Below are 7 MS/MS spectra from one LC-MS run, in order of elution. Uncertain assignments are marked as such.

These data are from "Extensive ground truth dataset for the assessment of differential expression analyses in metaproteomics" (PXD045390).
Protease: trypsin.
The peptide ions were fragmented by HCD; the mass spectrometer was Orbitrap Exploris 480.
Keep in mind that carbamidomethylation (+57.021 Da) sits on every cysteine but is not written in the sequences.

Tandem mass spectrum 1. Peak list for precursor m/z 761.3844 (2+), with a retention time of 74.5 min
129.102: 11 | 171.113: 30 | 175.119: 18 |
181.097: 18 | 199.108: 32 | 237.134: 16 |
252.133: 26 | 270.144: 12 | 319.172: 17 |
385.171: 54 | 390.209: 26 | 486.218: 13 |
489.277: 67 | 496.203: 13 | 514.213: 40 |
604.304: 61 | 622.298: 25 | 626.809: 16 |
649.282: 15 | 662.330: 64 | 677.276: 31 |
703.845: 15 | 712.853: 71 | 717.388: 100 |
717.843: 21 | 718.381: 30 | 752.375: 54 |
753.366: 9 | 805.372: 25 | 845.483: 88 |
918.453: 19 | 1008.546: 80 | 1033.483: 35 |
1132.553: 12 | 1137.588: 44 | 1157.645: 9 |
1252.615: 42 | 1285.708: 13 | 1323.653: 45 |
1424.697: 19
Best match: PTADEYKLDVASGR, firm
Cleavages seen: 12 of 13
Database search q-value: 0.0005
Neutral mass: 1520.754 Da
Order taken from the database: S12-G13
Explained peaks: y7+ 717.388; y8+ 845.483; y9+ 1008.546; y13++ 712.853; y5+ 489.277; y12++ 662.330; y6+ 604.304; p-H2O++ 752.375; b4+ 385.171; y12+ 1323.653; y10+ 1137.588; y11+ 1252.615; b5+ 514.213; b9+ 1033.483; b2+ 199.108; b6+ 677.276; a2+ 171.113; y4+ 390.209; b3-H2O+ 252.133; b7+ 805.372; b8+ 918.453; y13+ 1424.697; b2-H2O+ 181.097; y1+ 175.119; y3+ 319.172; y11++ 626.809; a6+ 649.282; y13-H2O++ 703.845; b5-H2O+ 496.203; a5+ 486.218; b10+ 1132.553; b3+ 270.144

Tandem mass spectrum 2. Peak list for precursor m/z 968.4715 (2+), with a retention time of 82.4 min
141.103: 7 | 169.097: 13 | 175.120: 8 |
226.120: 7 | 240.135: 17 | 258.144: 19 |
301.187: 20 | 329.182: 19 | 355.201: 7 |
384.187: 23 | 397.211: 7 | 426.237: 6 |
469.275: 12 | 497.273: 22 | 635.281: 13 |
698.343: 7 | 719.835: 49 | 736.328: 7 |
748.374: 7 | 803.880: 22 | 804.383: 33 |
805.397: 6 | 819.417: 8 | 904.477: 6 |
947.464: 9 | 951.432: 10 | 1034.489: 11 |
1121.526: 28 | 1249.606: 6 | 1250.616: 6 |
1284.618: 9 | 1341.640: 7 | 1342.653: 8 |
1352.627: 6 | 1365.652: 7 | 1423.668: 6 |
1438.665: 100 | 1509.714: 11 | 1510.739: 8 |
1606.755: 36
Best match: ISGAPAPGYSSGAAIAEMER with an M+1 precursor, firm
Cleavages seen: 11 of 19
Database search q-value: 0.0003
Neutral mass: 1934.928 Da (M+1 peak)
Order taken from the database: I1-G3, P7-Y9, G12-A13, A16-E19
Explained peaks: y14+ 1438.665; y14++ 719.835; y16+ 1606.755; y16++ iso1 804.383; y11+ 1121.526; y16++ 803.880; b6+ 497.273; a4+ 301.187; b3+ 258.144; b4+ 329.182; b3-H2O+ 240.135; y5+ 635.281; internal-AP 169.097; a6+ 469.275; y10+ 1034.489; y15+ 1509.714; y9+ 947.464; y7+ 819.417; y1+ 175.120; internal-GAP 226.120; y6+ 748.374; internal-AP-CO 141.103; b5+ 426.237

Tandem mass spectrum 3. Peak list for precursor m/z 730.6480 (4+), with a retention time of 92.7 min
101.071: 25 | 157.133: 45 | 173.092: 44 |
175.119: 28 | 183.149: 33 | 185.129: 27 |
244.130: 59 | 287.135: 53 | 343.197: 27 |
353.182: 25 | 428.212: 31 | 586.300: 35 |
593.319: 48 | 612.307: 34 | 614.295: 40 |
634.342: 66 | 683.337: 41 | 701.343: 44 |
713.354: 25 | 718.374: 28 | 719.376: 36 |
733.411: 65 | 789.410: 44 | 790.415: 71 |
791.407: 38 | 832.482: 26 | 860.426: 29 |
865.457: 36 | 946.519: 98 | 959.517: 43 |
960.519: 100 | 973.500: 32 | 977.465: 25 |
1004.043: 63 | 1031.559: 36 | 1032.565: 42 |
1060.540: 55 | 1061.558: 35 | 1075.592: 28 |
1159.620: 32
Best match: TAAVADTAPIPTARPVDQPVNVVGTVTEK with an M+2 precursor, good
Cleavages seen: 9 of 28
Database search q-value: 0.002
Neutral mass: 2918.563 Da (M+2 peak)
Order taken from the database: T1-A2, A5-A8, P9-I10, P11-V20, G24-K29
Explained peaks: y9+ 946.519; y6+ 634.342; y7+ 733.411; y19++ 1004.043; b3+ 244.130; b8+ 701.343; b2+ 173.092; b8-H2O+ 683.337; b7-H2O+ 612.307; b4+ 343.197; y8+ 832.482; immonium Q 101.071

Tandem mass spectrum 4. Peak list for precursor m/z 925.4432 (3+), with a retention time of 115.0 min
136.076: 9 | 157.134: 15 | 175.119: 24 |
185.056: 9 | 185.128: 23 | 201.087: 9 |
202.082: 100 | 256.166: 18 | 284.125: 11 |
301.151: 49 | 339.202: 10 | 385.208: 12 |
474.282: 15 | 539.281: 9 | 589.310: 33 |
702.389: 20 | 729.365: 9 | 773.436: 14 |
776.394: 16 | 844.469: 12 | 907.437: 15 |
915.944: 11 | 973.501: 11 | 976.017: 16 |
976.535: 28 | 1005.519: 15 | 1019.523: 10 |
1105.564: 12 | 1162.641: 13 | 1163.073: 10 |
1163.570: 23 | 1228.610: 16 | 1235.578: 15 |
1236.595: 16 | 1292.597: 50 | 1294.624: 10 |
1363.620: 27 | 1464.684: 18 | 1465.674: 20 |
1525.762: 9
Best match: SNVFDGDSPTNLAEYSVSELSGSIKR with an M+2 precursor, good
Cleavages seen: 8 of 25
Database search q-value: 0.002
Neutral mass: 2773.308 Da (M+2 peak)
Order taken from the database: S1-N2, D5-D7, P9-Y15, S16-V17, S18-K25
Explained peaks: b2+ 202.082; b3+ 301.151; y9+ 976.535; y1+ 175.119; y22++ iso1 1163.570; internal-LA 185.128; y18++ 976.017; y23++ 1236.595; internal-LA-CO 157.134; y11+ 1162.641; b3-NH3+ 284.125; y19++ 1019.523; y22++ 1163.073; b2-NH3+ 185.056; immonium Y 136.076; internal-AE 201.087

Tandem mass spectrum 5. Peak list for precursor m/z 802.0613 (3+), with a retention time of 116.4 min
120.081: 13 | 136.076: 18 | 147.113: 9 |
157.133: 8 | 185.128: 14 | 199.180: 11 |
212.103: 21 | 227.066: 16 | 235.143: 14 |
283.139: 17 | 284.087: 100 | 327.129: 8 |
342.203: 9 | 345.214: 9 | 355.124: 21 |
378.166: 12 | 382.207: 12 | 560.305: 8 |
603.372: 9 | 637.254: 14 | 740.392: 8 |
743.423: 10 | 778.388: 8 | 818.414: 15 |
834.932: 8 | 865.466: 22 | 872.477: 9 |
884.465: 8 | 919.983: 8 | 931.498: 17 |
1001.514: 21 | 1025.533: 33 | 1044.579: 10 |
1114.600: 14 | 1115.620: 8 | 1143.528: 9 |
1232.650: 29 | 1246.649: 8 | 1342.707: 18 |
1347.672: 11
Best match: EN[-17.0265]GAPNAVIAHDPNGVFDIETLK, fair
Neutral mass: 2403.162 Da
Explained peaks: b3+ 284.087; y19++ 1025.533; y11+ 1232.650; y7+ 865.466; internal-PN 212.103; b4+ 355.124; internal-APN 283.139; b2+ 227.066; internal-IA 185.128; b7+ 637.254; immonium F 120.081; internal-PNAV 382.207; y12+ 1347.672; y5+ 603.372; y1+ 147.113; y15++ 834.932; y17++ 919.983; internal-IA-CO 157.133; y14++ 778.388; y16++ 884.465; a4+ 327.129

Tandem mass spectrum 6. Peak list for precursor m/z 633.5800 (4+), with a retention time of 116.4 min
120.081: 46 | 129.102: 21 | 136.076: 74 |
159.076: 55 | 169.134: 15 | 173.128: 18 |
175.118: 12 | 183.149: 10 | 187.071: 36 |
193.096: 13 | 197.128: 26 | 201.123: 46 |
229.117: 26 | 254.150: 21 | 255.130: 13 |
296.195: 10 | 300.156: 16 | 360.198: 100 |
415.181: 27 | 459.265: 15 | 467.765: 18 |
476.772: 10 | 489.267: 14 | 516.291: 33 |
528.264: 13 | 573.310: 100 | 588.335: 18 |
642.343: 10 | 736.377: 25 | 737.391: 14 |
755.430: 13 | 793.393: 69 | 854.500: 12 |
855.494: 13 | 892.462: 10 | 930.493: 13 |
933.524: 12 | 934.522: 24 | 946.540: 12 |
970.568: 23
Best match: N[+0.9840]AIDLGEFIHKPVGFVGYGGVGGAR, firm
Cleavages seen: 12 of 24
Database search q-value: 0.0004
Neutral mass: 2530.291 Da
Order taken from the database: N1-A2, G6-F15, G22-A24
Explained peaks: y4+ 360.198; y7+ 573.310; immonium Y 136.076; y9+ 793.393; a2+ 159.076; internal-ID-CO 201.123; immonium F 120.081; b2+ 187.071; y6+ 516.291; b4+ 415.181; internal-PV 197.128; internal-ID 229.117; y8+ 736.377; internal-PVG 254.150; b3+ 300.156; y5+ 459.265; internal-PV-CO 169.134; b5+ 528.264; y1+ 175.118; y10+ 892.462

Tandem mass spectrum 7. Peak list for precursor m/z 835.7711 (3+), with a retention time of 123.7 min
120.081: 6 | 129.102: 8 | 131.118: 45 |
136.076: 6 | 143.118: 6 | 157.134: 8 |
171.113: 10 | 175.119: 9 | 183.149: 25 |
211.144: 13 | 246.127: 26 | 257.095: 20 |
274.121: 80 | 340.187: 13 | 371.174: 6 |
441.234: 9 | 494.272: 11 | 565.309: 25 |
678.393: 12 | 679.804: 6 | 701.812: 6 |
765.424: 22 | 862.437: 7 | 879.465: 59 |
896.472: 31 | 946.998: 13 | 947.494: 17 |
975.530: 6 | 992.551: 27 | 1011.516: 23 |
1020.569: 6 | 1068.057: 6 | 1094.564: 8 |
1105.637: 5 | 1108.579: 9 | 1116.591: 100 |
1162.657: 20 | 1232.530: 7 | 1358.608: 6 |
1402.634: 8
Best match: ICPIETPEGPNIGLINSLATFAR plus a sodium ion in place of a proton (+21.982 Da), site not determined, good
Neutral mass: 2504.291 Da
Explained peaks: y21++ 1116.591; b2+ 274.121; y8+ 879.465; y17++ 896.472; y9+ 992.551; a2+ 246.127; internal-PI-CO 183.149; y5+ 565.309; y19++ 1011.516; y7+ 765.424; y11+ 1162.657; y18++ iso1 947.494; internal-PI 211.144; internal-PIE 340.187; y18++ 946.998; y6+ 678.393; y4+ 494.272; internal-IG 171.113; y1+ 175.119; internal-PIET 441.234; y8-NH3+ 862.437; b3+ 371.174; immonium F 120.081; y20++ 1068.057; internal-IG-CO 143.118; y9-NH3+ 975.530; y10+ 1105.637